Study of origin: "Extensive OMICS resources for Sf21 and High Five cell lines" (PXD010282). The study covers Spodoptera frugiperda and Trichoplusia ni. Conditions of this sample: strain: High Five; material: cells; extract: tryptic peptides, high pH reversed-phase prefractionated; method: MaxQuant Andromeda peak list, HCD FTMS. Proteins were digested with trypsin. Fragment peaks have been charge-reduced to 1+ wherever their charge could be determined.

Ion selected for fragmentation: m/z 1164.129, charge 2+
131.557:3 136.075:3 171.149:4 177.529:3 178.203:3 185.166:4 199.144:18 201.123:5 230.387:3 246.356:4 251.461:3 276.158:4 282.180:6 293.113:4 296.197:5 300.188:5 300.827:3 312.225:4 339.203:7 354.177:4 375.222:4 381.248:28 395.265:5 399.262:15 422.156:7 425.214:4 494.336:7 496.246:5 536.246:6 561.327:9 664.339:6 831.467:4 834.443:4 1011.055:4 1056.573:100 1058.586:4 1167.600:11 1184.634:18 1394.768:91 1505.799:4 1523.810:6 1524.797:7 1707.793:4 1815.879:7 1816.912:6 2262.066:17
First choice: VVISLYEEPIQPQQAASVVEK
Conf.: 0.99
Molecular formula: C105H171N25O34 | Calculated mass: 2326.2420 Da | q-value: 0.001 | Specificity: one end was not made by the enzyme
Assignments: 136.075 immonium Y | 171.149 a(2) | 199.144 b(2) | 201.123 internal-IS | 276.158 y(2) | 293.113 internal-YE | 312.225 b(3) | 339.203 internal-PIQ | 354.177 internal-QPQ | 375.222 y(3) | 381.248 b(4)-H2O | 399.262 b(4) | 422.156 internal-YEE | 425.214 internal-PQQA | 494.336 b(5)-H2O | 561.327 y(5) | 831.467 y(8) | 1056.573 y(10) | 1167.600 y(11)-NH3 | 1184.634 y(11) | 1394.768 y(13) | 1505.799 y(14)-H2O | 1523.810 y(14)